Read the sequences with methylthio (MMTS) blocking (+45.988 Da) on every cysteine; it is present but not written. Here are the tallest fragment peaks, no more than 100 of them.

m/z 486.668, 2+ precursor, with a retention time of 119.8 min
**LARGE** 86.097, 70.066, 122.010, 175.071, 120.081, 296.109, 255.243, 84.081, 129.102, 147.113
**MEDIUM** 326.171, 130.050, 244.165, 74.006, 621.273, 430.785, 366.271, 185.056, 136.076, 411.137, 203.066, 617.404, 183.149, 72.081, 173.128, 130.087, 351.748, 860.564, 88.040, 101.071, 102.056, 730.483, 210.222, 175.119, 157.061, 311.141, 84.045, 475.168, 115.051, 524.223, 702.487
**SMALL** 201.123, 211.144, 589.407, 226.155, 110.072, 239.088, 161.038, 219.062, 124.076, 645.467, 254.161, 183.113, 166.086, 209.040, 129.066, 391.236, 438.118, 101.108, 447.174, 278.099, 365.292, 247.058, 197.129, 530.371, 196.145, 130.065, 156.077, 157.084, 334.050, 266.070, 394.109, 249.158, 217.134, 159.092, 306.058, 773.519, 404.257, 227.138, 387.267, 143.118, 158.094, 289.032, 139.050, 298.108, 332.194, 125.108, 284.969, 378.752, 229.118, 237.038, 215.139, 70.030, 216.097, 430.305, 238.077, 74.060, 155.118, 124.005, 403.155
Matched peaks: immonium P at 70.066, immonium K-NH3 at 84.081, immonium L/I at 86.097, a1+ at 88.040, immonium K at 101.108, y1-H2O+ at 129.102, y1-NH3+ at 130.087, y1+ at 147.113, a2+ at 175.071, b2-H2O+ at 185.056, b2+ at 203.066, y2-H2O+ at 278.099, y2+ at 296.109, y5++ at 311.141, int. PLD at 326.171, b3-H2O+ at 334.050, y3-NH3+ at 394.109, y3+ at 411.137, int. SCPL at 447.174, int. CPLD at 475.168, y4+ at 524.223, y5+ at 621.273
Ranked matches:
- DSCPLDCK (almost certain, 99%)
Intensity explained: 46%
Backbone bonds with an ion: 6 of 7
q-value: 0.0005
Protein: Serine/arginine-rich splicing factor 3 (SRSF3, P84103)
Protein's organism: Homo sapiens
Observed mass: 971.321 Da

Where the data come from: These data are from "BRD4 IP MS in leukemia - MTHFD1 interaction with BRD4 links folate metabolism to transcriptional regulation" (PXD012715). The origin of the sample is Homo sapiens. Experimental condition: strain: MV4-11; material: nuclear extract of leukemia cells; treatment: anti-BRD4 pull-down; extract: BRD4 immunopurification, on-bead digest. Digestion enzyme: trypsin. Which instrument and fragmentation? Q Exactive and HCD.